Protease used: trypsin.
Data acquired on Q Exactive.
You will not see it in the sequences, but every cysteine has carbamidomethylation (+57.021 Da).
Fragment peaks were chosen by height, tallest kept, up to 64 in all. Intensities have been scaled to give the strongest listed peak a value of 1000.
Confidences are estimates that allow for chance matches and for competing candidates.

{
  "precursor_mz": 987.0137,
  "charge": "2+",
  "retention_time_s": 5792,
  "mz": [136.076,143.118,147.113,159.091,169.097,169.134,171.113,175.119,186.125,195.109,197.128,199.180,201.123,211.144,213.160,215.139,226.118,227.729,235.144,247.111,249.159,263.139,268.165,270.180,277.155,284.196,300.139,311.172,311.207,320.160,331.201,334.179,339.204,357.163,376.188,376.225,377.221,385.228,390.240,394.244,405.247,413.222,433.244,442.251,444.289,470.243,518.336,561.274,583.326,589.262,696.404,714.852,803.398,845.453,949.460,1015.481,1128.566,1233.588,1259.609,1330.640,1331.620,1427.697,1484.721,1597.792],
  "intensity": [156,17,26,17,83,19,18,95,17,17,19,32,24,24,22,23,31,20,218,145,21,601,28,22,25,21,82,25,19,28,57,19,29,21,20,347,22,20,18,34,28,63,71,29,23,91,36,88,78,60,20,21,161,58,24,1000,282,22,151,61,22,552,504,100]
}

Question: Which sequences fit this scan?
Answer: VYLLGPAMLPDLENANSR (prob. 99%)

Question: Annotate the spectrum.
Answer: 136.076 -> imm. Y, 143.118 -> int(LG-CO), 169.097 -> int(PA), 171.113 -> int(LG), 175.119 -> y1, 211.144 -> int(LP), 226.118 -> int(GPA), 235.144 -> a2, 249.159 -> int(YL-CO), 263.139 -> b2, 268.165 -> int(LGP), 277.155 -> int(YL), 284.196 -> int(LLG), 300.139 -> int(PAM), 339.204 -> int(LGPA), 376.188 -> y3, 376.225 -> b3, 390.240 -> int(YLL), 413.222 -> int(PAML), 561.274 -> y5, 696.404 -> b7-H2O, 803.398 -> y7, 845.453 -> b8, 1015.481 -> y9, 1128.566 -> y10, 1259.609 -> y11, 1330.640 -> y12, 1427.697 -> y13, 1484.721 -> y14, 1597.792 -> y15

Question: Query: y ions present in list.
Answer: y1, y3, y5, y7, y9, y10, y11, y12, y13, y14 and y15.